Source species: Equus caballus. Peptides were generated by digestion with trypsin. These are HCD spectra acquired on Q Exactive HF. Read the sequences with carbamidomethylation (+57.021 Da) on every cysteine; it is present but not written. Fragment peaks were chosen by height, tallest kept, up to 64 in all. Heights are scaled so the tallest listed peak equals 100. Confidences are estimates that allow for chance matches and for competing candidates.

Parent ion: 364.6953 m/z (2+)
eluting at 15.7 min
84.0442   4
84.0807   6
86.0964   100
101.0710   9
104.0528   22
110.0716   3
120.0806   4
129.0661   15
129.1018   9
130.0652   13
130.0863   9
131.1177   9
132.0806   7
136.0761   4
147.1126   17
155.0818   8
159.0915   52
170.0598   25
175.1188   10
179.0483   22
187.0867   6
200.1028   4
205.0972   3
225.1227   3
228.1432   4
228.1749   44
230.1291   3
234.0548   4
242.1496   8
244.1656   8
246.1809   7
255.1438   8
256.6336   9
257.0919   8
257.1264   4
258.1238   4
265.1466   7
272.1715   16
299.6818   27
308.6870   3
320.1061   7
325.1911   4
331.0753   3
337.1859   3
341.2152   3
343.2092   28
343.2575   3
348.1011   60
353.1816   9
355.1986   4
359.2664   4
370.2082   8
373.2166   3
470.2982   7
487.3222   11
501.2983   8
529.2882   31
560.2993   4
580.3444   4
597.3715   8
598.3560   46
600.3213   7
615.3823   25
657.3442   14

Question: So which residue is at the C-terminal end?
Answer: Arginine, i.e. R.

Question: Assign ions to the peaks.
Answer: 101.0710 a2, 129.0661 b2, 159.0915 imm W, 175.1188 y1, 200.1028 b3, 255.1438 y2-NH3, 256.6336 y4-NH3(2+), 265.1466 y4(2+), 272.1715 y2, 343.2092 y3, 529.2882 y4, 600.3213 y5, 657.3442 y6

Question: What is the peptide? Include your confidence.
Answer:
* AGAWAPR (99%)

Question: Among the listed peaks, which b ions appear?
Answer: b2 and b3.

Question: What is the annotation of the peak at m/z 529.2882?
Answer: The signal at m/z 529.2882 is annotated y4: the last 4 residues (WAPR), charge 1+.

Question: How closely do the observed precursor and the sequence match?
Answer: That is an error of -0.7 ppm, since the calculated m/z is 364.6956.

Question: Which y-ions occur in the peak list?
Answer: y1, y2, y3, y4, y5 and y6.